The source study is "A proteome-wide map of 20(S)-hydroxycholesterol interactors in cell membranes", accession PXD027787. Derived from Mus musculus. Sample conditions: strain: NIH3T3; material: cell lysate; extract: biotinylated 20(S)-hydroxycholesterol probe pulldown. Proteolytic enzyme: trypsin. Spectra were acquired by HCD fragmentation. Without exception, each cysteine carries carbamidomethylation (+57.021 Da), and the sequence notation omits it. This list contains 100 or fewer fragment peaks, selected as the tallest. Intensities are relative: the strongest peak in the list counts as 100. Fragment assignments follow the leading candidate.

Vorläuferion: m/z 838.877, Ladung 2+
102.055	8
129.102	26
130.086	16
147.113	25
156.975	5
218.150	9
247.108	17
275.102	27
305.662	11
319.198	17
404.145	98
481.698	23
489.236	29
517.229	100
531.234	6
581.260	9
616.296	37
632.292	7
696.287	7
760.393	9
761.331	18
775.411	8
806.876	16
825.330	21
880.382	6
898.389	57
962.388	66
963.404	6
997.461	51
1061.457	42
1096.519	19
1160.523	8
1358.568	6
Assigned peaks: 147.113 is y1 +K, 218.150 is y2 +A, 319.198 is y3 +T, 581.260 is y5 +M[Oxidation]D, 696.287 is y6 +D, 825.330 is y7 +E, 962.388 is y8 +H, 481.698 is y8 2+, 1061.457 is y9 +V, 531.234 is y9 2+, 1160.523 is y10 +V, 275.102 is b2 +[Gln->pyro-Glu]-QY, 404.145 is b3 +E, 517.229 is b4 +L, 616.296 is b5 +V, 1358.568 is b11, 129.102 is y1-H2O, 130.086 is y1-NH3, 632.292 is y6-CH4SO, 761.331 is y7-CH4SO, 898.389 is y8-CH4SO, 997.461 is y9-CH4SO, 247.108 is a2, 489.236 is a4, 806.876 is parent-CH4SO 2+, 102.055 is Imm-E
Matches: {"[Gln->pyro-Glu]-QYELVVHEDM[Oxidation]DTAK": "99%"}
PTMs: cyclisation to pyroglutamate on the N-terminus and oxidation on M10
Bond coverage: 11 of 13
Organism: Mus musculus
Precursor neutral mass: 1675.739 Da
Order not shown by the fragments: Q1-Y2, M10-D11